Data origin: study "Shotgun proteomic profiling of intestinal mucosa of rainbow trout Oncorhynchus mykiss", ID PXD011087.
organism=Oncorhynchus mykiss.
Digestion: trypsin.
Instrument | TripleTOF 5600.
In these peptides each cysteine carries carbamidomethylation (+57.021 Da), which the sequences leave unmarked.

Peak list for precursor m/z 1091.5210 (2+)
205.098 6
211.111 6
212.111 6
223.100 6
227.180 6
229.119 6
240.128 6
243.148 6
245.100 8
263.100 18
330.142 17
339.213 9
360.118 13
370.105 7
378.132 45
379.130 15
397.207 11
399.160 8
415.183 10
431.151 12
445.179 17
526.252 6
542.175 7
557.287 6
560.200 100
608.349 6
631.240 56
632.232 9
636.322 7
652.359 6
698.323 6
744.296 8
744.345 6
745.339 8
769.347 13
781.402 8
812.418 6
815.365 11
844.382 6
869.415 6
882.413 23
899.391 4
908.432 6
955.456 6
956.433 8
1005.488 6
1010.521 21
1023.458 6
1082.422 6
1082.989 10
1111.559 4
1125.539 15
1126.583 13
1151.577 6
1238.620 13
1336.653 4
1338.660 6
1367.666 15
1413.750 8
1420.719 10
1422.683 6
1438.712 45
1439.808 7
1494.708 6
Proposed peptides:
1. (-17.03)-QAFDDAIAELDKLNEESYK, 90%
PTMs: cyclisation to pyroglutamate on the N-terminus
Molecular formula: C96H144N22O36
Mass error: +7.4 ppm
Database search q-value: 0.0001
Observed mass: 2181.027 Da
Residues the ladder does not order: Q1-F3, N14-E15, S17-K19
Ions assigned: LD internal 229.119 | b3 330.142 | FDD internal 378.132 | y3 397.207 | DDAI internal 415.183 | b4 445.179 | y4 526.252 | b5 560.200 | b6 631.240 | y6 769.347 | b8 815.365 | y15++ 869.415 | y7 882.413 | y8 1010.521 | parent-NH3++ 1082.989 | y9 1125.539 | y10 1238.620 | y11 1367.666 | y12-H2O 1420.719 | y12 1438.712